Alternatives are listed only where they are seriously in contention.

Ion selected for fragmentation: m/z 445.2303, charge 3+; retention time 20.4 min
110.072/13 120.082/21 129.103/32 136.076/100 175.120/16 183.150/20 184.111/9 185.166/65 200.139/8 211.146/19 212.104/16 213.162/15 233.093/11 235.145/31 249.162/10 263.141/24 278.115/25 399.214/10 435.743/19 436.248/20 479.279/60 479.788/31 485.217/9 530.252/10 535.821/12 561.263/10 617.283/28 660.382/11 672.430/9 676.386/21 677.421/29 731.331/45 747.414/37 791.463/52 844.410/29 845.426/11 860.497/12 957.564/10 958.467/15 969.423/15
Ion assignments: 110.072 immonium H; 136.076 immonium Y; 175.120 y1; 185.166 a2; 213.162 b2; 399.214 y3; 530.252 y4; 561.263 y9++; 617.283 y5; 731.331 y6; 844.410 y7; 958.467 y8
Best match: LVYNLNSMHSR
Match confidence: confident, 99%
Mods: none; Chemical formula: C57H92N18O17S; Precursor error: +6.2 ppm; Intensity explained: 38%; Measured neutral mass: 1332.669 Da; Termini: one end was not made by the enzyme

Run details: The sample material stems from Desulfofundulus sp. TPOSR. Recorded for this sample: strain: TPOSR (DSM 110707); genome: GCF_011393055.1; material: cells; treatment: lactate (20 mM) as electron donor; time: mid-exponential phase. The peptides result from digestion with trypsin. For these measurements the instrument was Orbitrap Exploris 480 and fragmentation was done by HCD.